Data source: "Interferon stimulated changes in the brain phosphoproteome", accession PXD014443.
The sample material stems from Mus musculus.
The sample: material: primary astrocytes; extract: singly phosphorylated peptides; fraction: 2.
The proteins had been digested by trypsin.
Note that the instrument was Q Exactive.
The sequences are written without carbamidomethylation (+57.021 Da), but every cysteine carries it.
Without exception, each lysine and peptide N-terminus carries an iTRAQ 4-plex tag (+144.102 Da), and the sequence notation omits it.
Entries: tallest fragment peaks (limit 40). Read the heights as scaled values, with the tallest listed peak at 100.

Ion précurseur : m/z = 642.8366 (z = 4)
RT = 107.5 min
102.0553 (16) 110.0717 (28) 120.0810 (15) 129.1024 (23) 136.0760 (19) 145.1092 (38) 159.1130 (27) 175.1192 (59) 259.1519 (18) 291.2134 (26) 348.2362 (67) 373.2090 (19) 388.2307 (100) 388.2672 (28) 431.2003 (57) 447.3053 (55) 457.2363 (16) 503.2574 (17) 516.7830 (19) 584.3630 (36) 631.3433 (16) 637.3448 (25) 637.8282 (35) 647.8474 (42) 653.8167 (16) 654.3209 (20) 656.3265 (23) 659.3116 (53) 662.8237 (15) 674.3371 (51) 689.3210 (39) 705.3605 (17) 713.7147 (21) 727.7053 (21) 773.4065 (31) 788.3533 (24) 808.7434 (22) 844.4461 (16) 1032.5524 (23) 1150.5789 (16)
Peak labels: {"102.06": "immonium E", "136.08": "immonium Y", "145.11": "tag ion", "175.12": "y1", "259.15": "b1", "388.23": "y3", "431.20": "b3", "503.26": "y4", "516.78": "y8++", "637.34": "y14+++", "637.83": "b9++", "647.85": "y10++", "659.31": "b5", "689.32": "y6", "705.36": "y11++", "727.71": "b16+++", "788.35": "b6", "1032.55": "y8"}
Assignment: NGDLDEVKDYVAKGEDVNR
P(correct): 99%
Modifications: only the fixed ones | Molecular formula: C101[13C]9H178N29[15N]3O38 | Mass error: -0.8 ppm | Explained intensity: 51% | Cleavages seen: 11 of 18 | Species: Mus musculus | Order not shown by the fragments: G2-D3, L4-D5, V7-K8, Y10-V11, A12-K13, G14-E15, V17-N18